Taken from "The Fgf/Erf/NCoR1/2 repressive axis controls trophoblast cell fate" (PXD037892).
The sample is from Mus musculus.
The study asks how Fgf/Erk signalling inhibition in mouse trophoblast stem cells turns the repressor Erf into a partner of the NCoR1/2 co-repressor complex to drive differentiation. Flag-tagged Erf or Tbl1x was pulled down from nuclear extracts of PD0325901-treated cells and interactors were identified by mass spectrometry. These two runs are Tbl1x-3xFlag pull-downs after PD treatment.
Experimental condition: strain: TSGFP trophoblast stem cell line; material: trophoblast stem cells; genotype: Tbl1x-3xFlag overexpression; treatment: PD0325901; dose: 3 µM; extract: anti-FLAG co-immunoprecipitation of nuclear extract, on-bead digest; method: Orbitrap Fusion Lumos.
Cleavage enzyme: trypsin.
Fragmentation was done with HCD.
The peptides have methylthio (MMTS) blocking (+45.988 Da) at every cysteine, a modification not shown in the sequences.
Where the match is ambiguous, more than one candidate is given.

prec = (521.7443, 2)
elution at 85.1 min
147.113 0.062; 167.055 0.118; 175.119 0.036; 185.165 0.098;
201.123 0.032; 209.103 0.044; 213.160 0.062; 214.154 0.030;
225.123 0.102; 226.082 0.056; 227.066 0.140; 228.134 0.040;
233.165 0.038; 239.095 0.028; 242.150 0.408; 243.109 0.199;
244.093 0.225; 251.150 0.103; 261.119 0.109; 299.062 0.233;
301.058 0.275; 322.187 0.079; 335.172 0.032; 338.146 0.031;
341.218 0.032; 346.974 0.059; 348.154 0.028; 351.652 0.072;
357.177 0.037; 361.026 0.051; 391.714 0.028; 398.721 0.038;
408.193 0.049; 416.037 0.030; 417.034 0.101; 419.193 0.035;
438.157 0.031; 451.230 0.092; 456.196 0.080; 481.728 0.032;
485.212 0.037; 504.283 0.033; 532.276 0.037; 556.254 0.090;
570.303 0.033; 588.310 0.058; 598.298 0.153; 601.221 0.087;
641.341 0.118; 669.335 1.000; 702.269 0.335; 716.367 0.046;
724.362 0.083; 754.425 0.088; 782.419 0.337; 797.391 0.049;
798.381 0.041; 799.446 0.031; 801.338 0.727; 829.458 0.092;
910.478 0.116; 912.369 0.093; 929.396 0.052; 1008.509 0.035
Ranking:
  LQVTYNCR - firm
Error: +0.5 ppm | Matched intensity: 28% | Bonds covered: 6 of 7 | From protein: Retrotransposon-derived protein PEG10 (Peg10, Q7TN75) | Taxon: Mus musculus | Stretches of unproven order: N6-C7
Peak identities:
ion	m/z
y6+	801.34
b2+	242.15
y5+	702.27
b2-NH3+	225.12
y7-NH3+	912.37
y4+	601.22
y7-H2O++	456.20
y7+	929.40
y1+	175.12
b3+	341.22
y3+	438.16
a2+	214.15